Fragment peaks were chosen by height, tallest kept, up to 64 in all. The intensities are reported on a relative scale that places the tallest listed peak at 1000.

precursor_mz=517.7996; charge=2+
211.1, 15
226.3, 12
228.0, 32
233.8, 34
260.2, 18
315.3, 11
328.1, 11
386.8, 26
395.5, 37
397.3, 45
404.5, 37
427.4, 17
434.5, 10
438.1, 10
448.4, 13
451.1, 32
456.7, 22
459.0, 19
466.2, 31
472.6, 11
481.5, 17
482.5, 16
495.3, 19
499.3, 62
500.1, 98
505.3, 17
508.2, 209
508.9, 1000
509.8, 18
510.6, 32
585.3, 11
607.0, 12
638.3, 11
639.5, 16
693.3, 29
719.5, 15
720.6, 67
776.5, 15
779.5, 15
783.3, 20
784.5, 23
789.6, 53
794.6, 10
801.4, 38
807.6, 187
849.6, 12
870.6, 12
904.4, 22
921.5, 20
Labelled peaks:
y(3) +YSK: 397.3
y(6) +PLI: 720.6
y(7) +S: 807.6
y(7)++: 404.5
y(8) +N: 921.5
b(2) +IN: 228.0
b(7): 801.4
y(7)-H2O: 789.6
y(8)-NH3: 904.4
b(5)-NH3: 508.2
b(7)-NH3: 784.5
prec-H2O++: 508.9
Best hit: INSPLIYSK
Chance of being right: 0.99
PTMs: none
Molecular formula: C48H79N11O14
Error: +3.7 ppm
Backbone bonds with an ion: 5 of 8
Neutral mass: 1033.585 Da

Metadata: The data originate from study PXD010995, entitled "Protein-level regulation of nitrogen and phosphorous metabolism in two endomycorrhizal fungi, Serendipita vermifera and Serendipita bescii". The origin of the sample is Serendipita vermifera MAFF 305830. Recorded for this sample: method: 2D LC-MS/MS, LTQ Orbitrap. Protein digestion was performed with trypsin. Expect fragment mass errors of up to 0.5 m/z.